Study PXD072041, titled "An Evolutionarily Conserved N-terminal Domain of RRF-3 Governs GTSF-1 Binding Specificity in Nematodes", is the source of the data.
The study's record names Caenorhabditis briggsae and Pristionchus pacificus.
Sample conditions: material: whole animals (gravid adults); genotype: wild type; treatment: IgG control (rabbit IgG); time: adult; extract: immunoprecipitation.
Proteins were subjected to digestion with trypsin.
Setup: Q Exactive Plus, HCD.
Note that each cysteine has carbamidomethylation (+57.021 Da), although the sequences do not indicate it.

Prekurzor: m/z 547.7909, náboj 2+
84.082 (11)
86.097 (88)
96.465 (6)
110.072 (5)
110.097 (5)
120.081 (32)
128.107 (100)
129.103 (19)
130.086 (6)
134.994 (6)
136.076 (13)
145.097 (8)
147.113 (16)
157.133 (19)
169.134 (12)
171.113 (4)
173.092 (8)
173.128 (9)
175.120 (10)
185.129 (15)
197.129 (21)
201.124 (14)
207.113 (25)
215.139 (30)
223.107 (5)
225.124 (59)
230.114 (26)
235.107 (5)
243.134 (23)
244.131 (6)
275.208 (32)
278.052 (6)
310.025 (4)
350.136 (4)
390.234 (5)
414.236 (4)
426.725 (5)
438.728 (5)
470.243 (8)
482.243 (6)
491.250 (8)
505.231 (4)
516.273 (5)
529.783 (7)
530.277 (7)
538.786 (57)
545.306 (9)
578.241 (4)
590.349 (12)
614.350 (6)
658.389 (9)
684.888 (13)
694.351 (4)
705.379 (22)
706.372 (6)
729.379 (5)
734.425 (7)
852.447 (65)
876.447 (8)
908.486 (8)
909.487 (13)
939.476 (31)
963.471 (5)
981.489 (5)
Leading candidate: [+42.0106]-LSFDSIDKK - medium
Marked peaks: {"y(1)": 147.113, "y(2)": 275.208, "y(3)": 390.234, "y(5)": 590.349, "y(6)": 705.379, "y(7)": 852.447, "y(7)++": 426.725, "y(8)": 939.476, "y(8)++": 470.243, "b(2)": 243.134, "b(4)": 505.231, "y(1)-H2O": 129.103, "y(1)-NH3": 130.086, "b(2)-H2O": 225.124, "a(1)": 128.107, "a(2)": 215.139, "parent-H2O++": 538.786, "internal SI-CO": 173.128, "internal SI": 201.124, "internal SF-CO": 207.113, "internal SF": 235.107, "internal DK": 244.131, "internal SFD": 350.136, "immonium K-NH3": 84.082, "immonium L/I": 86.097, "immonium F": 120.081}